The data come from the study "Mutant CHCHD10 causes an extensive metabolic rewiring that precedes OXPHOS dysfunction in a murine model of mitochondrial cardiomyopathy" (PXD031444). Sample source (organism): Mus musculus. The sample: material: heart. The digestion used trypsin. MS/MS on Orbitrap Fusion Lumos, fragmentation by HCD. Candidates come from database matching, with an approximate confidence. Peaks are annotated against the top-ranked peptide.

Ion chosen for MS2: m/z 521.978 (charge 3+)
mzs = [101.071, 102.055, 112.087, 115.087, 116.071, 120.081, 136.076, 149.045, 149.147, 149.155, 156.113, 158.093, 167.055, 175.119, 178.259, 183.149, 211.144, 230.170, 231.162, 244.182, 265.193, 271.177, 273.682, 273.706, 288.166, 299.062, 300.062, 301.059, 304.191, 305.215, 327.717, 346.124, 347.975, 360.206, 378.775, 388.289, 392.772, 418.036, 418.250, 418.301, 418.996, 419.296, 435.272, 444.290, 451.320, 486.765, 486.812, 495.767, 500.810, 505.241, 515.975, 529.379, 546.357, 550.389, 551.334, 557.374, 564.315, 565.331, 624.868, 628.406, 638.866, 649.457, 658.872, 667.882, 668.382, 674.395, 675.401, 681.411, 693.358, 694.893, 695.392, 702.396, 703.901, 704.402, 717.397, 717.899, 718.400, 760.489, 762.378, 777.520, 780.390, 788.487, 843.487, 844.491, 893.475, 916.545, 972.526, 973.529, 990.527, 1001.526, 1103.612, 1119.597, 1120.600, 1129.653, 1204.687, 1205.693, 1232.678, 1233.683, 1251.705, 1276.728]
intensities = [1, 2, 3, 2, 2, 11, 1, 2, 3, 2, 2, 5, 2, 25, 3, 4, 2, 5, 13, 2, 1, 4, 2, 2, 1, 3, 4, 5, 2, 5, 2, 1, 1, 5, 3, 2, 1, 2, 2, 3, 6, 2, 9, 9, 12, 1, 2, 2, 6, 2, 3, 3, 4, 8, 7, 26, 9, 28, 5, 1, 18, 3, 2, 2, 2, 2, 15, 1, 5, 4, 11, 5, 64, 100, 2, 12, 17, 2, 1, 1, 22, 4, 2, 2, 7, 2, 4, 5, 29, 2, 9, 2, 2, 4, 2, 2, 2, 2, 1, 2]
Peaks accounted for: 175.119 = y1 +R | 435.272 = y3 +FL | 564.315 = y4 +E | 693.358 = y5 +E | 780.390 = y6 +S | 893.475 = y7 +L | 990.527 = y8 +P | 495.767 = y8(2+) | 1103.612 = y9 +I | 231.162 = b1(2+) +(+304.21)-R | 392.772 = b4(2+) +IPL | 500.810 = b6(2+) +SE | 1129.653 = b7 +E | 565.331 = b7(2+) | 1276.728 = b8 +F | 638.866 = b8(2+) | 158.093 = y1-17 | 271.177 = y2-17 | 418.250 = y3-17 | 762.378 = y6-18 | 486.765 = y8-18(2+) | 557.374 = b2-17 | 327.717 = b3-17(2+) | 515.975 = p-18(3+) | 346.124 = int(SEE) | 102.055 = immonium E | 112.087 = immonium R-17 | 120.081 = immonium F | 305.215 = tag ion
First choice: (+304.21)-RIPLSEEFLR (prob. 0.99)
Modifications: a TMTpro tag on the N-terminus | Chemical formula: C65[13C]7H119N17[15N]2O19 | Intensity explained: 38% | Backbone bonds with an ion: 9 of 9 | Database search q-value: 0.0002 | From protein: Aldehyde oxidase 1 (Aox1, O54754) | Residues whose order the peaks leave open: none